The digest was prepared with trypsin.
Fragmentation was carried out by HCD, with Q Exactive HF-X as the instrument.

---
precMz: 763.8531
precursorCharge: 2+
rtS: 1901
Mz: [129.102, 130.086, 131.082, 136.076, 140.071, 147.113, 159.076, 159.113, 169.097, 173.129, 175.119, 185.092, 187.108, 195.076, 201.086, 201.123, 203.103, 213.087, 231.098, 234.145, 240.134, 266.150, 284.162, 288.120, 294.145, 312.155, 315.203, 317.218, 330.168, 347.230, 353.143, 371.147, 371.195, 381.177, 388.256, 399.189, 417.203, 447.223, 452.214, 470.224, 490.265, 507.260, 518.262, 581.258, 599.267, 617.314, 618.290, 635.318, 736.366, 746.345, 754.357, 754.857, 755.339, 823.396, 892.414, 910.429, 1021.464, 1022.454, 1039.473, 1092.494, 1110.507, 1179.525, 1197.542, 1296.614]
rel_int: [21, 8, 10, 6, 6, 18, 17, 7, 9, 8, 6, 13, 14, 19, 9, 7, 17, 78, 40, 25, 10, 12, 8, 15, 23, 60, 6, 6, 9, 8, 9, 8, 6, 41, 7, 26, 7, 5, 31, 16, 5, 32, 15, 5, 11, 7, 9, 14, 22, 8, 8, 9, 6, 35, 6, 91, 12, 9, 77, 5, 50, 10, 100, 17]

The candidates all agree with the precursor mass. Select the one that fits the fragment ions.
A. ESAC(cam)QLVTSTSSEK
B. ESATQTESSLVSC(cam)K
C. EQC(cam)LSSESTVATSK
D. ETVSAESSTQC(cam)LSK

D, peptide ETVSAESSTQC(cam)LSK. Matching b and y ions: 2 for A, 2 for B, 2 for C and 14 for D.

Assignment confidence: 99%
Ion assignments:
y_11	1197.542
y_8	910.429
b_2-18	213.087
y_9	1039.473
b_3-18	312.155
y_10	1110.507
b_2	231.098
y_7	823.396
y_4	507.260
b_4-18	399.189
y_2	234.145
y_6	736.366
y_1-18	129.102
y_1	147.113
a_2	203.103
int. SA	159.076
y_12	1296.614
b_5-18	470.224
int. SAE	288.120
y_5	635.318
int. VS	187.108
y_9-18	1021.464
y_11-18	1179.525
int. SA-28	131.082
int. VS-18	169.097
b_3	330.168
y_5-17	618.290
int. AE	201.086
y_9-17	1022.454
y_3	347.230
y_1-17	130.086
int. TV-28	173.129
int. VS-28	159.113
int. TV	201.123
precursor-17^2+	755.339
y_8-18	892.414
y_10-18	1092.494